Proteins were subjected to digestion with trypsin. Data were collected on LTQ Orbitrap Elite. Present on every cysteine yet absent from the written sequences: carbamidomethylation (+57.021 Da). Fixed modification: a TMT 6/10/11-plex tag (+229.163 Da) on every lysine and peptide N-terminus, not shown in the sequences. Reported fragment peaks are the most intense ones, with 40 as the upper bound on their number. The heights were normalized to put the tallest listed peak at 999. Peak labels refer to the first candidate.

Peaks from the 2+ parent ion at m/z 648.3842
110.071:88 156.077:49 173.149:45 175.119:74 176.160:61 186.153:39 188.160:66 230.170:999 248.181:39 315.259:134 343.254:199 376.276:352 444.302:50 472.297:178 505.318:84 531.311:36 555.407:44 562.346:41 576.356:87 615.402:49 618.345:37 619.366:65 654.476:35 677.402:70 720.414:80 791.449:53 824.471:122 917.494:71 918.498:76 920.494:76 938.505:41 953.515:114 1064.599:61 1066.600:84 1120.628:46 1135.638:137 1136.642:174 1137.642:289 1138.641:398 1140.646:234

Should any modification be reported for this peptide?
Nope.

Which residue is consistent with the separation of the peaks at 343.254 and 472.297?
The two peaks differ by 129.043; this matches glutamate (E), residue mass 129.043.

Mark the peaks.
376.28 is y1 +K; 505.32 is y2 +E; 576.36 is y3 +A; 677.40 is y4 +T; 824.47 is y5 +F; 953.52 is y6 +E; 343.25 is b1 +L; 472.30 is b2 +E; 619.37 is b3 +F; 720.41 is b4 +T; 791.45 is b5 +A; 920.49 is b6 +E; 315.26 is a1; 444.30 is a2; 230.17 is intact tag

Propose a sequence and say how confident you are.
LEFTAEK
P(correct): 99%
Could also be: none

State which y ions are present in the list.
y1, y2, y3, y4, y5 and y6.

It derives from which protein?
Nuclear pore complex protein Nup50 (Nup50, O08587), residues 251 to 257.